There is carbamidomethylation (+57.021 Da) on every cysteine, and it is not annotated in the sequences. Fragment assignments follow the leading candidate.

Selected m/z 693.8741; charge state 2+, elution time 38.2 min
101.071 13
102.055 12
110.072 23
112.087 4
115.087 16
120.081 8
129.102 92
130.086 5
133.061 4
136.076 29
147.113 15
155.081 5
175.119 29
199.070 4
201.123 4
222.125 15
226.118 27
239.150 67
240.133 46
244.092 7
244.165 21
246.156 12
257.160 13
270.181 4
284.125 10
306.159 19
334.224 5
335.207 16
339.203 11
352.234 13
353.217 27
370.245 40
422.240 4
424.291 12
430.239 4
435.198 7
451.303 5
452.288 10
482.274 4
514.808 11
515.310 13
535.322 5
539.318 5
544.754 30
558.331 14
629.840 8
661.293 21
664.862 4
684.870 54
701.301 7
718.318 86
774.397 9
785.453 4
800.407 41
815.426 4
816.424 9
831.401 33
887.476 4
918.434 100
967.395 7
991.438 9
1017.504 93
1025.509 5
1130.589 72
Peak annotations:
  175.119 y1+
  306.159 y2+
  435.198 y3+
  661.293 y5+
  718.318 y6+
  831.401 y7+
  918.434 y8+
  1017.504 y9+
  1130.589 y10+
  629.840 y11++
  257.160 b2+
  370.245 b3+
  239.150 b2-H2O+
  240.133 b2-NH3+
  352.234 b3-H2O+
  353.217 b3-NH3+
  451.303 b4-H2O+
  452.288 b4-NH3+
  539.318 b5-NH3+
  101.071 a1+
  684.870 precursor-H2O++
  155.081 internal-GP
  201.123 internal-SI
  284.125 internal-GPE
  102.055 immonium E
  112.087 immonium R-NH3
Interpretation: QKIVSIGPEEMR, confident, 99%
Modifications: none | Chemical formula: C59H103N17O19S | Monoisotopic mass: 1385.7337 Da | Share of listed intensity explained: 61% | Cleavages seen: 10 of 11 | Protein: Fibronectin type III domain-containing protein 8 (FNDC8, Q8TC99) | Position in protein: 302-313 | Measured neutral mass: 1385.734 Da | Order taken from the database: P8-E9

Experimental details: The sample originates from Homo sapiens. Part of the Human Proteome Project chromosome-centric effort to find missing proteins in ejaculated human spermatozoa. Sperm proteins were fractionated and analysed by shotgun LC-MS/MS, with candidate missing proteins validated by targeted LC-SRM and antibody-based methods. Conditions of this sample: material: ejaculated spermatozoa. Digestion was done with trypsin. These are HCD spectra.